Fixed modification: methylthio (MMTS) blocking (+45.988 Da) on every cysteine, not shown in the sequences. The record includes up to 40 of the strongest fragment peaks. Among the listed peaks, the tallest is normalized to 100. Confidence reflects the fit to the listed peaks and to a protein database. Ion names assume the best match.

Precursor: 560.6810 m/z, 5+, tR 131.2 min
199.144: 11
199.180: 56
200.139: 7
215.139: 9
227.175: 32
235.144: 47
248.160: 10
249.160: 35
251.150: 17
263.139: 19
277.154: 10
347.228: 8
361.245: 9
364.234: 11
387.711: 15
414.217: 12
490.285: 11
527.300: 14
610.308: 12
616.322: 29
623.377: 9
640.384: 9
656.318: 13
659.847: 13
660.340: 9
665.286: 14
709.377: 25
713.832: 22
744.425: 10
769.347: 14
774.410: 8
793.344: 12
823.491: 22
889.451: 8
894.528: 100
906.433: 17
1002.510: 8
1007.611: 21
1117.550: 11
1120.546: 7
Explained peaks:
| m/z | ion |
|---|---|
| 248.16 | y2 |
| 249.16 | a2 |
| 277.15 | b2 |
| 361.25 | y3 |
| 364.23 | int LHL |
| 387.71 | y6 2+ |
| 490.29 | y4 |
| 527.30 | b4 |
| 640.38 | b5 |
| 656.32 | y11 2+ |
| 713.83 | y12 2+ |
| 769.35 | y13-NH3 2+ |
| 774.41 | y6 |
| 1117.55 | y9 |
Shortlist:
#1 LYLHLYNTNLQN[Deamidated]GHDLDFHELTK	fairly high, 95%
Mods: deamidation on N12
Chemical formula: C127H187N33O39
Precursor mass error: +0.8 ppm
Bonds covered: 10 of 22
Taxon: Saccharomyces cerevisiae
Observed mass: 2798.369 Da
Stretches of unproven order: L1-Y2, L3-H4, Y6-Q11, G13-H14, D15-D17, F18-H19, T22-K23

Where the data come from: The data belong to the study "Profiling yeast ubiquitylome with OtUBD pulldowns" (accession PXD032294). In terms of species, the sample is from Saccharomyces cerevisiae. Sample details: material: whole cell lysate, affinity pulldown eluate; medium: YPD; time: mid-exponential phase. Digestion of the proteins employed trypsin. MS/MS acquired on Q Exactive.